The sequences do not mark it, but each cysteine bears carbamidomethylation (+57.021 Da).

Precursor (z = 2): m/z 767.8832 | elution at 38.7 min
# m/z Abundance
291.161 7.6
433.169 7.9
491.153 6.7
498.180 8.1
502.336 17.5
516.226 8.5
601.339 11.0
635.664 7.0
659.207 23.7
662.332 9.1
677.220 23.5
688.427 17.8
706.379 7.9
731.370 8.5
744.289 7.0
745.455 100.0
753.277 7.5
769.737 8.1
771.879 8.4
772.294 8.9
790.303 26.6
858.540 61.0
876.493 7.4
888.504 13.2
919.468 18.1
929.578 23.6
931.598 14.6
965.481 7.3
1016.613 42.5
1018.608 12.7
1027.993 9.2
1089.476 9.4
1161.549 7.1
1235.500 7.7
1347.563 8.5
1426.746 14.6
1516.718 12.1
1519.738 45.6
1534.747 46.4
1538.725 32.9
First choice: DAN(+0.98)GCSAIGSVLITR
How sure: 0.85
Alternative assignments: something else 0.15
Chemical formula: C62H107N19O24S
Monoisotopic mass: 1533.7457 Da
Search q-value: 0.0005
Species: Flavobacterium johnsoniae
Precursor neutral mass: 1533.752 Da
Order not fixed by the main ion series: D1-C5, G9-V11, L12-R15
Interpreted peaks: 745.455 [y7]; 858.540 [y8]; 1534.747 [p]; 1016.613 [y10]; 790.303 [b8]; 659.207 [b7-H2O]; 929.578 [y9]; 677.220 [b7]; 502.336 [y4]; 772.294 [b8-H2O]

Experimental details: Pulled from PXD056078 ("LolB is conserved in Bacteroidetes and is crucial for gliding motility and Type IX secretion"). Organism: Flavobacterium johnsoniae. Enzyme: trypsin. The mass spectrometer used for acquisition was timsTOF Pro.